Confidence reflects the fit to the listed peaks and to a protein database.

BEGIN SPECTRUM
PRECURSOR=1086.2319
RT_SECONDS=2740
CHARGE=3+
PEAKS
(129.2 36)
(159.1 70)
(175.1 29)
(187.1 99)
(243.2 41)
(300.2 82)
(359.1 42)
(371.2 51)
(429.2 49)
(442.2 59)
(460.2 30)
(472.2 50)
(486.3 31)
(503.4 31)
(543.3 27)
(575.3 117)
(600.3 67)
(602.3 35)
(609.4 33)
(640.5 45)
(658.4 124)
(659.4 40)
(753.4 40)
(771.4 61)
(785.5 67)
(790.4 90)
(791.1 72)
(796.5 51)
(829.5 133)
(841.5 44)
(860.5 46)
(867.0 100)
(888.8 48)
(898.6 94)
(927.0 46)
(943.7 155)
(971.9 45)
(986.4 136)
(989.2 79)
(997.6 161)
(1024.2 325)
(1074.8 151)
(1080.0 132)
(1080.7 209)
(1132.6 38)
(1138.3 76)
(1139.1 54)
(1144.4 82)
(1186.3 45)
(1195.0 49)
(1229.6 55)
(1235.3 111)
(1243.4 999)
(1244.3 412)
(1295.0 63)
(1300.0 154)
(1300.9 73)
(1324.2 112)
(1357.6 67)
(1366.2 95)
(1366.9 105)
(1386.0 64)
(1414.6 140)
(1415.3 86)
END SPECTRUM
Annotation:
- y(1) +R, 175.1
- y(3) +SP, 359.1
- y(5) +SE, 575.3
- y(8)^2+ +TKD, 460.2
- y(15)^2+, 796.5
- y(16)^2+ +K, 860.5
- y(19)^2+ +SGL, 989.2
- y(22)^2+ +QGL, 1138.3
- y(24)^2+ +PL, 1243.4
- y(24)^3+, 829.5
- y(25)^2+ +I, 1300.0
- y(25)^3+, 867.0
- y(27)^2+ +GD, 1386.0
- y(28)^2+ +G, 1414.6
- y(29)^3+ +E, 986.4
- y(30)^3+ +L, 1024.2
- b(2) +SV, 187.1
- b(3) +L, 300.2
- b(4) +E, 429.2
- b(5) +G, 486.3
- b(6) +G, 543.3
- b(7) +D, 658.4
- b(8) +I, 771.4
- b(14), 1366.9
- b(8)-H2O, 753.4
- a(2), 159.1
- prec-H2O^3+, 1080.0
- b(7) M+1, 659.4
Proposed peptide: SVLEGGDIPLQGLSGLKRPSSSASTKDSESPR via the M+1 peak [75%] or SVLEGGDIPLQ[Deamidated]GLSGLKRPSSSASTKDSESPR [5%]
Measured neutral mass: 3255.674 Da (M+1 peak)

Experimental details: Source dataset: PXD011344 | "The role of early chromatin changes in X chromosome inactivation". Source organism: Mus musculus. Experimental condition: strain: TX1072 female embryonic stem cell line or derived clone; material: embryonic stem cell nuclear extract; extract: anti-FLAG immunoprecipitation, on-bead digest. The protease here was trypsin. Spectra were recorded on Orbitrap Fusion using HCD fragmentation. Fragments were measured at unit resolution, so match them within 0.5 m/z.